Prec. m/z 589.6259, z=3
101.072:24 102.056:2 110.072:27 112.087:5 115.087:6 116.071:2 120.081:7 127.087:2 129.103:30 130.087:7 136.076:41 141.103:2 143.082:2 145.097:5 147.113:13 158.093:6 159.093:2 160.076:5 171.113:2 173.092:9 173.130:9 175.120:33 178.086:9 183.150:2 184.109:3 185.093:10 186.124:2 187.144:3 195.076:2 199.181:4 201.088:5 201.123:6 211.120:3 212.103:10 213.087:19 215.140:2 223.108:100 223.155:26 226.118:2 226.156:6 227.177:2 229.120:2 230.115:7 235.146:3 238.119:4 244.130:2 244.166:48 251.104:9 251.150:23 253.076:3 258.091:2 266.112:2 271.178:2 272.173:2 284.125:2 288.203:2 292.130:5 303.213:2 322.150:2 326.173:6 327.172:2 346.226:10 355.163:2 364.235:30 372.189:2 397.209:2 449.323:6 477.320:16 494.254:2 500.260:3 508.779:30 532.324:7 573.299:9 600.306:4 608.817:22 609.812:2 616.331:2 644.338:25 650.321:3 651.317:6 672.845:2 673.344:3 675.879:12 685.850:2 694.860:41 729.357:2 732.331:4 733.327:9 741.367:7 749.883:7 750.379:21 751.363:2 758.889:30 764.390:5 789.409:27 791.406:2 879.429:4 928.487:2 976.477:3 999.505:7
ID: SYQTAAEARPC[Carbamidomethyl]PFLR (0.99)
Chemical formula: C77H119N23O23S; Precursor error: -0.6 ppm; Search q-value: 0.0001; Protein match: Hercynylcysteine sulfoxide lyase (egt-2, A7UX13); Species: Neurospora crassa
Marked peaks: 175.12 [y1], 288.20 [y2], 532.32 [y4], 789.41 [y6], 508.78 [y8++], 573.30 [y9++], 608.82 [y10++], 644.34 [y11++], 694.86 [y12++], 758.89 [y13++], 251.10 [b2], 158.09 [y1-NH3], 271.18 [y2-NH3], 928.49 [y7-NH3], 500.26 [y8-NH3++], 600.31 [y10-NH3++], 685.85 [y12-H2O++], 749.88 [y13-H2O++], 750.38 [y13-NH3++], 223.11 [a2], 115.09 [int(AA-CO)], 143.08 [int(AA)], 145.10 [int(TA-CO)], 173.09 [int(TA)], 201.09 [int(AE)], 212.10 [int(QT-H2O)], 226.12 [int(TAA-H2O)], 230.12 [int(QT)], 244.13 [int(TAA)], 258.09 [int(PC[Carbamidomethyl])], 292.13 [int(YQ)], 372.19 [int(QTAA)], 101.07 [Q immonium], 102.06 [E immonium], 112.09 [R-NH3 immonium], 120.08 [F immonium], 136.08 [Y immonium]

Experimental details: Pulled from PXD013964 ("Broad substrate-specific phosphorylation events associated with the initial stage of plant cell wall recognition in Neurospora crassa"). Sample: Neurospora crassa. Conditions of this sample: strain: FGSC 2489; genotype: wild type; medium: Vogel's salts, pre-grown on 2% sucrose; treatment: D-xylose; dose: 2 mM; time: 2 minute. The proteins were cleaved with trypsin. The measurements were made on Q Exactive.